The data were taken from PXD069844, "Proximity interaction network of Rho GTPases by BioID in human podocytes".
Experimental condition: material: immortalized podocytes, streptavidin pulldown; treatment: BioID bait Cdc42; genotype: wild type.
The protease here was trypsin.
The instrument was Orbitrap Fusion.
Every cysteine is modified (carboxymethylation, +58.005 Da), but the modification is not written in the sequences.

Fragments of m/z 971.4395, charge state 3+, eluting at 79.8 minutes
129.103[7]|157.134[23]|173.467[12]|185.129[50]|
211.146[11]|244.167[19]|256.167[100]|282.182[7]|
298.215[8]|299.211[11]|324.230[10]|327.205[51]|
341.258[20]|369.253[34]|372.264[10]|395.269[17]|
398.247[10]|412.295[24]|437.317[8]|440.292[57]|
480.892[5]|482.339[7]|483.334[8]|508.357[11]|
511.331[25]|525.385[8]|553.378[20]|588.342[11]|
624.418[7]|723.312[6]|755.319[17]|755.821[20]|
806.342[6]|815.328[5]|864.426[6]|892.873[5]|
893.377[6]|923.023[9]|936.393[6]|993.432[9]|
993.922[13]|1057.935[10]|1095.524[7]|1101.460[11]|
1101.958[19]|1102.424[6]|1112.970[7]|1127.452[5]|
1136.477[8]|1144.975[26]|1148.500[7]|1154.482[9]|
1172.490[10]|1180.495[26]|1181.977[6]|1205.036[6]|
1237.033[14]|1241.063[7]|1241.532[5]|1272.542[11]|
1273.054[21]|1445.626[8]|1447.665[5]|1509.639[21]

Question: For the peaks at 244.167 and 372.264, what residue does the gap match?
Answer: It works out to 128.097, which fits lysine (K) (residue mass 128.095).

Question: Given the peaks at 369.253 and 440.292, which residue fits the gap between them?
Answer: That is a gap of 71.039, so it matches alanine (A) (residue mass 71.037).

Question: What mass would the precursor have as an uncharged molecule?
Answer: Multiplying (m/z − 1.00728) by 3 gives a neutral mass of 2911.297 Da.

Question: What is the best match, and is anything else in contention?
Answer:
* LAALALASSENSSSTPEECEEM[Oxidation]SEKPK (99%)

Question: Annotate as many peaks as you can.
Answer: y1-H2O at 129.103 | a2 at 157.134 | b2 at 185.129 | y2 at 244.167 | b3 at 256.167 | internal-LAL at 298.215 | internal-AALA at 327.205 | a4 at 341.258 | b4 at 369.253 | y3 at 372.264 | a5 at 412.295 | b5 at 440.292 | a6 at 525.385 | b6 at 553.378 | y5 at 588.342 | b7 at 624.418 | y12-CH4SO++ at 723.312 | y12++ at 755.319 | y12++ M+1 at 755.821 | y7 at 864.426 | y15++ at 892.873 | y15++ M+1 at 893.377 | y16++ at 936.393 | y17++ at 993.432 | y18++ at 1057.935 | y19++ at 1101.460 | y19++ M+1 at 1101.958 | y20-CH4SO++ at 1112.970 | y9-H2O at 1136.477 | y20++ at 1144.975 | y9 at 1154.482 | y21++ at 1180.495 | y22-CH4SO++ at 1205.036 | y22++ at 1237.033 | y23++ at 1272.542 | y23++ M+1 at 1273.054 | y12-CH4SO at 1445.626 | y12 at 1509.639

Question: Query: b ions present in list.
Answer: b2, b3, b4, b5, b6 and b7.

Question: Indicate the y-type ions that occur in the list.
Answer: y2, y3, y5, y7, y9, y12, y15, y16, y17, y18, y19, y20, y21, y22 and y23.